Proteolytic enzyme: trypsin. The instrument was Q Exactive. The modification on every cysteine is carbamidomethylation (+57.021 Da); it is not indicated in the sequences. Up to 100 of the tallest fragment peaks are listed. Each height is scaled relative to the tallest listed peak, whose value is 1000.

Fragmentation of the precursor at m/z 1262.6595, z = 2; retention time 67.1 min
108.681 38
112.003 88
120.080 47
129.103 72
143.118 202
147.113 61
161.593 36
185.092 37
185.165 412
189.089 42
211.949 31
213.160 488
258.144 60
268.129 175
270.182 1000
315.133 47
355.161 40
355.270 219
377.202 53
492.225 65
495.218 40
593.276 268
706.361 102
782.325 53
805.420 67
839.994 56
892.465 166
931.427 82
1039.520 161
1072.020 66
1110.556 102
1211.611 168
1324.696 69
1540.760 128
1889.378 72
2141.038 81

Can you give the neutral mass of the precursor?
It comes to 2523.304 Da, via (m/z − 1.00728) × 2.

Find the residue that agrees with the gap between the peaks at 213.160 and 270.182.
It works out to 57.022, which fits glycine (G) (residue mass 57.021).

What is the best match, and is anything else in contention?
1) LVGIPSTSGTASEITAFSVITDTEK (prob. 0.99)

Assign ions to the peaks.
y1	147.11
y3	377.20
y4	492.23
y5	593.28
y6	706.36
y7	805.42
y8	892.47
y9	1039.52
y10	1110.56
y11	1211.61
y12	1324.70
y14	1540.76
b2	213.16
b3	270.18
y1-H2O	129.10
y2-H2O	258.14
a2	185.17
PS internal	185.09
F immonium	120.08